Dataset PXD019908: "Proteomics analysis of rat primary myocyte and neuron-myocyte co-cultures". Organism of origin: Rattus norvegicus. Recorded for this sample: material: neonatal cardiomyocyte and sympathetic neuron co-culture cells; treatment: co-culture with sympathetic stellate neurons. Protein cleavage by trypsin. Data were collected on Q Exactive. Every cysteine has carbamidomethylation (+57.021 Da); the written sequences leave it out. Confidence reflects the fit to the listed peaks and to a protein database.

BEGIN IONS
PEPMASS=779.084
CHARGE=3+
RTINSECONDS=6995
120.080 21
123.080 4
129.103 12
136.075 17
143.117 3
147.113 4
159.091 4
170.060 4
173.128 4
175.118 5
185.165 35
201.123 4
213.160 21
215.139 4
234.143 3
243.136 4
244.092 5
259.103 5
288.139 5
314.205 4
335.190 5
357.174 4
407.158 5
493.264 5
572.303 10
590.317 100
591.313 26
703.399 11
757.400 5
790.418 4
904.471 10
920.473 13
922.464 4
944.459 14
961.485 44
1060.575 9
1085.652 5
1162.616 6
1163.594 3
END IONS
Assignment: VLTSLDQYLELVGNSLPGTTSK (confidence 99%)
PTMs: none
Molecular formula: C103H171N25O36
Monoisotopic mass: 2334.2319 Da
Intensity explained: 81%
Bonds covered: 15 of 21
Annotated peaks:
y_1-18: 129.103
imm. Y: 136.075
y_1: 147.113
int(SL-28): 173.128
a_2: 185.165
int(SL): 201.123
b_2: 213.160
int(LT): 215.139
y_2: 234.143
int(LE): 243.136
int(DQ): 244.092
int(GNS): 259.103
b_3: 314.205
y_3: 335.190
int(LDQ): 357.174
int(DQY): 407.158
y_5: 493.264
y_6-18: 572.303
y_6: 590.317
y_7: 703.399
b_7: 757.400
y_8: 790.418
y_9: 904.471
b_8: 920.473
y_10-17: 944.459
y_10: 961.485
y_11: 1060.575
b_10: 1162.616